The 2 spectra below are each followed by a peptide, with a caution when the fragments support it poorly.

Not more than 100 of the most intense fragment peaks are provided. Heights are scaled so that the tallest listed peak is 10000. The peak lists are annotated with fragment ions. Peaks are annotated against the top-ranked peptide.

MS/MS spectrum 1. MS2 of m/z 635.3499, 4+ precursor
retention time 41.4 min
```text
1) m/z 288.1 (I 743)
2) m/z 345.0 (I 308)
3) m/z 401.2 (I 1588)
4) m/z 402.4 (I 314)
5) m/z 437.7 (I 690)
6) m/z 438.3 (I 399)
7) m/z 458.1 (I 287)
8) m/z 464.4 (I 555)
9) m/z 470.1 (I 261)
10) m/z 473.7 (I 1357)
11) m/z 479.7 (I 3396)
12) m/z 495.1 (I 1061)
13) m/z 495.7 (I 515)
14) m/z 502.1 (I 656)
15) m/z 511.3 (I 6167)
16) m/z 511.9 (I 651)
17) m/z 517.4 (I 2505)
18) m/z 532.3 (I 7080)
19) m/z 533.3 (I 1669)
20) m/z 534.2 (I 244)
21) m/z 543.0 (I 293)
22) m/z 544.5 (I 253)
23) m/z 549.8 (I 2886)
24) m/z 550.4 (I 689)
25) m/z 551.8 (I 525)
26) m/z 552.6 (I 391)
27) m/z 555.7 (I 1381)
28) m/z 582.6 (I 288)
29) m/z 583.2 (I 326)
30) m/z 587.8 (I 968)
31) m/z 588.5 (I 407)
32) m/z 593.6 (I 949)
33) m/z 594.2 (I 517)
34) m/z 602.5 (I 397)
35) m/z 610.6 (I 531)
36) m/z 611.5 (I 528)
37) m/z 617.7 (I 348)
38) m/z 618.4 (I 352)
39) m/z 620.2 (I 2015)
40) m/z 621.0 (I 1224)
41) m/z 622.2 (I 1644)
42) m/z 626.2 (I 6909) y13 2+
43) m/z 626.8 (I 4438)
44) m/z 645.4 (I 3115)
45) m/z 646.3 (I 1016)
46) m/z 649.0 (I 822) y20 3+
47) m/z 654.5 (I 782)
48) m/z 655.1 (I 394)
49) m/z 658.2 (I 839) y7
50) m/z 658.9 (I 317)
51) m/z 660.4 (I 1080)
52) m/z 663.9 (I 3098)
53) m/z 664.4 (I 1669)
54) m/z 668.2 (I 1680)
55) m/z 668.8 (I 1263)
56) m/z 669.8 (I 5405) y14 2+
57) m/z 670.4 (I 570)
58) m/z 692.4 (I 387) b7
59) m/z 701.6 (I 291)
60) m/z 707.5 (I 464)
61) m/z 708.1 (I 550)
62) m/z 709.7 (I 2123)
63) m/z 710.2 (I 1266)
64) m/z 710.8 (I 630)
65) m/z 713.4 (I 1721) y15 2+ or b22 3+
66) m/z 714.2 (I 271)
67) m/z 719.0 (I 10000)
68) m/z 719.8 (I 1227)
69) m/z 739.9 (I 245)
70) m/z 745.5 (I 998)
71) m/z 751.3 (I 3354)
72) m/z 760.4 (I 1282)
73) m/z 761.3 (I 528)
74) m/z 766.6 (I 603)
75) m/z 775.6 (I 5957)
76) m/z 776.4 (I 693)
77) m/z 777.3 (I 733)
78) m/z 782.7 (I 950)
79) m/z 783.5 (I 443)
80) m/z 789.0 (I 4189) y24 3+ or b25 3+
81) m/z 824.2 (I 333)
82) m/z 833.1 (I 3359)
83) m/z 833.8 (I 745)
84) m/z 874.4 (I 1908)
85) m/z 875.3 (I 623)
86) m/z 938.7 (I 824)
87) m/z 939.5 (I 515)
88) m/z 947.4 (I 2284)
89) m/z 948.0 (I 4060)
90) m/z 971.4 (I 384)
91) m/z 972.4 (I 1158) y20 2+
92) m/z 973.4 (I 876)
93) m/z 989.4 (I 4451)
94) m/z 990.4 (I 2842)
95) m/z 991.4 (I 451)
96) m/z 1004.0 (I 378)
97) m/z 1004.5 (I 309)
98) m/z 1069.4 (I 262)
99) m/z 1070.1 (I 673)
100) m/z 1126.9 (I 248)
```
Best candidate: CAGLHLPPRAPSSPALQALAGQAGVR
Assignment confidence: probable, 90%
Calculated mass: 2537.3649 Da
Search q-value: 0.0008
Organism: Homo sapiens
Stretches of unproven order: C1-L6, P8-S12, P14-L19, A20-R26

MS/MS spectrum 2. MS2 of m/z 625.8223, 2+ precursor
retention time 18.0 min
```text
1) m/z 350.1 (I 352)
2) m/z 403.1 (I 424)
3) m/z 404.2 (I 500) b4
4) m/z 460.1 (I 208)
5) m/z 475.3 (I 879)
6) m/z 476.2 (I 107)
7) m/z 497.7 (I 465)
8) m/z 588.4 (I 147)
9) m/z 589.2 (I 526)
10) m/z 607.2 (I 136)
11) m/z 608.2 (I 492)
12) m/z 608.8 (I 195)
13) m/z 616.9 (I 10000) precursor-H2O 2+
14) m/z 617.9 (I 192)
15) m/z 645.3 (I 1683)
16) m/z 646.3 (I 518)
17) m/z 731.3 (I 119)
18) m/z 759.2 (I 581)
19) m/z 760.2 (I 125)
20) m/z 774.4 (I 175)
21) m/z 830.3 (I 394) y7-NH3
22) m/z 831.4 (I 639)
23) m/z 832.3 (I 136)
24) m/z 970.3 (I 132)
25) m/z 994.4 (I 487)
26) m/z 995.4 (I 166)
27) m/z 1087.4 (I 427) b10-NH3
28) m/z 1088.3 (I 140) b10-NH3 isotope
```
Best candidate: KFGADDKNEVK
Assignment confidence: likely, 65%

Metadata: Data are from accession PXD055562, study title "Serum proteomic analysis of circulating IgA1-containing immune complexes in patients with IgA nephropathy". The material is from Homo sapiens. The study asks which serum proteins travel with IgA1 in circulating immune complexes in IgA nephropathy. Serum IgA1 from patients and healthy controls was purified and separated by size exclusion chromatography into three molecular forms: immune complexes, polymeric IgA1 and monomeric IgA1. Each form was proteolytically digested and its proteome profiled by LC-MS. The digestion used trypsin. Measured on LTQ Orbitrap Velos. Fragment m/z values are accurate only to about 0.5.